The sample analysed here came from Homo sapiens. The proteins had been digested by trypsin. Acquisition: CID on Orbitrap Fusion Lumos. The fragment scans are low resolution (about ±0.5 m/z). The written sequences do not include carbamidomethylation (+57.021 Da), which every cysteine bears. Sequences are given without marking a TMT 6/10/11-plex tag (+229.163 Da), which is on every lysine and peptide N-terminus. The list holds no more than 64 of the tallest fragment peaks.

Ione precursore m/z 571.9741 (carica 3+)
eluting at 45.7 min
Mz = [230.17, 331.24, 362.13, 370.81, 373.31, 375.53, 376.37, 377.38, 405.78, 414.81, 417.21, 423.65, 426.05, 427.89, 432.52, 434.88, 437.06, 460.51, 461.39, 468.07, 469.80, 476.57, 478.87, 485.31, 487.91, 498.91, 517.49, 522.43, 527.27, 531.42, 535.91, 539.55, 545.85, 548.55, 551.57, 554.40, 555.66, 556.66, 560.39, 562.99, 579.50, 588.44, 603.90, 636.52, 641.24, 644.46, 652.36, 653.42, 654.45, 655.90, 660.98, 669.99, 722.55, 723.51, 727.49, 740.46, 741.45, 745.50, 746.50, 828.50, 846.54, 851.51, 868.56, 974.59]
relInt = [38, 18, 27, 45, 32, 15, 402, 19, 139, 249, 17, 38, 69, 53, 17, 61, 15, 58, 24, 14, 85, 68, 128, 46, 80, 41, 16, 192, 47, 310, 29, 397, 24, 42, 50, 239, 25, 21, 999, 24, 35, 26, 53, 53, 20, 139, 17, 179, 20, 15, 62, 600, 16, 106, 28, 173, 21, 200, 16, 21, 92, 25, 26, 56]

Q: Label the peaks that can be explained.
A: 376.37: y1 +K; 539.55: y2 +Y; 653.42: y3 +N; 740.46: y4 +S; 370.81: y4^2+; 868.56: y5 +Q; 434.88: y5^2+; 485.31: y6^2+ +T; 535.91: y7^2+ +T; 644.46: b4; 745.50: b5 +T; 373.31: b5^2+; 846.54: b6 +T; 974.59: b7 +Q; 487.91: b7^2+; 531.42: b8^2+ +S; 588.44: b9^2+ +N; 669.99: b10^2+ +Y; 723.51: y4-NH3; 851.51: y5-NH3; 727.49: b5-H2O; 828.50: b6-H2O; 414.81: b6-H2O^2+; 478.87: b7-H2O^2+; 522.43: y2-NH3 or b8-H2O^2+; 377.38: y1 iso1; 654.45: y3 iso1; 741.45: y4 iso1; 746.50: b5 iso1

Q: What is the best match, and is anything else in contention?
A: DDLATTQSNYK [0.99]